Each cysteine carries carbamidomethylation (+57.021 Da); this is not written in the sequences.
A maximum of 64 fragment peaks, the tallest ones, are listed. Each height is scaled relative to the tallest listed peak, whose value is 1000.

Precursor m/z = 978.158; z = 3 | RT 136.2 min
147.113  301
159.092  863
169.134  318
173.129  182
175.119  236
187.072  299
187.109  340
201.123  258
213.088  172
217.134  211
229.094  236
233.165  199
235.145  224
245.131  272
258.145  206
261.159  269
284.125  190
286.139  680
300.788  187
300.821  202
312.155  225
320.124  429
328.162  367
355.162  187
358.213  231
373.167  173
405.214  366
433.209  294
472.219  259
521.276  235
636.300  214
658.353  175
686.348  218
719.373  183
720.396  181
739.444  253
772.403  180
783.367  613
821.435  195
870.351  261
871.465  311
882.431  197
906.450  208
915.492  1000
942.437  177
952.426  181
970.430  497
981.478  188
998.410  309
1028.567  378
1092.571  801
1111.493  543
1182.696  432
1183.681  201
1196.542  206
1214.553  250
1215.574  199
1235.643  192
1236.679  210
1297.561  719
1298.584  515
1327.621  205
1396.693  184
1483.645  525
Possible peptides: {"FDGILGM[+15.9949]GYPFISVNNVLPVFDNLM[+15.9949]K": 0.90}
Modifications: oxidation on M7 and oxidation on M25 | Elemental formula: C136H206N30O38S2 | Matched intensity: 42% | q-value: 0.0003 | Protein match: Cathepsin D (Ctsd, A6HY44) | Organism: Rattus norvegicus | Neutral mass: 2931.452 Da | Residues the ladder does not order: F1-G3, L5-Y9, P10-F11, S13-V17, L18-P19, N23-M25
Labelled peaks:
147.113  301 y1
159.092  863 unassigned
169.134  318 unassigned
173.129  182 unassigned
175.119  236 unassigned
187.072  299 unassigned
187.109  340 unassigned
201.123  258 unassigned
213.088  172 unassigned
217.134  211 unassigned
229.094  236 unassigned
233.165  199 unassigned
235.145  224 unassigned
245.131  272 unassigned
258.145  206 unassigned
261.159  269 unassigned
284.125  190 unassigned
286.139  680 DGI internal
300.788  187 unassigned
300.821  202 unassigned
312.155  225 unassigned
320.124  429 b3
328.162  367 VNN internal
355.162  187 unassigned
358.213  231 PFI internal
373.167  173 unassigned
405.214  366 a4
433.209  294 b4
472.219  259 unassigned
521.276  235 y4
636.300  214 y5
658.353  175 PFISVN internal
686.348  218 b7-CH4SO
719.373  183 y6-CH4SO
720.396  181 unassigned
739.444  253 unassigned
772.403  180 unassigned
783.367  613 y6
821.435  195 unassigned
870.351  261 unassigned
871.465  311 unassigned
882.431  197 y7
906.450  208 unassigned
915.492  1000 y8-CH4SO
942.437  177 a9
952.426  181 b9-H2O
970.430  497 b9
981.478  188 unassigned
998.410  309 unassigned
1028.567  378 y9-CH4SO
1092.571  801 y9
1111.493  543 unassigned
1182.696  432 unassigned
1183.681  201 unassigned
1196.542  206 b11-H2O
1214.553  250 b11
1215.574  199 unassigned
1235.643  192 unassigned
1236.679  210 unassigned
1297.561  719 unassigned
1298.584  515 unassigned
1327.621  205 b12
1396.693  184 unassigned
1483.645  525 unassigned

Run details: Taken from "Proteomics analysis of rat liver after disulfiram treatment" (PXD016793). The material is from Rattus norvegicus. The protease here was trypsin. Precursors were fragmented using HCD; instrument: Q Exactive.